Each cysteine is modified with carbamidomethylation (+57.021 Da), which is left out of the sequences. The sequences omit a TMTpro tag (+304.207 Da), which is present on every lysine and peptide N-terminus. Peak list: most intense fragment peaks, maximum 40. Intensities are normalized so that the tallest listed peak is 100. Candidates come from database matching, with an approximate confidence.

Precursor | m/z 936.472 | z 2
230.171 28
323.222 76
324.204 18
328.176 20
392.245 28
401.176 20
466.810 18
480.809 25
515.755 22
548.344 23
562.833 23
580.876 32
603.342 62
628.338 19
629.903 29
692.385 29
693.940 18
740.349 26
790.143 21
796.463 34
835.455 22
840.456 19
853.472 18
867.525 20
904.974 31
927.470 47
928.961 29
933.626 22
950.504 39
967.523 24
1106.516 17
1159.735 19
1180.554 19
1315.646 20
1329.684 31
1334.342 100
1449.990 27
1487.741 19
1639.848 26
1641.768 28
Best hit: SVGGSGGGSFGDN(deam)LVTR (65%)
Fragment ions: b1 392.245, y5 603.342, b5 692.385, precursor-H2O^2+ 927.470, y11-NH3 1106.516, y12 1180.554

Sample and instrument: Organism of origin: Homo sapiens. Post-mortem spinal cord tissue from C9orf72 ALS patients treated with the antisense oligonucleotide BIIB078, untreated C9orf72 ALS cases and controls was profiled by global proteomics to assess target engagement and proteome changes. Samples were TMT-multiplexed in two batches, each fractionated offline by high-pH reversed-phase chromatography. Recorded for this sample: run type: fraction series; material: spinal cord tissue; extract: high-pH reversed-phase peptide fraction; fraction: 60. For digestion, trypsin was used. Instrument: Orbitrap Astral (fragmentation by HCD).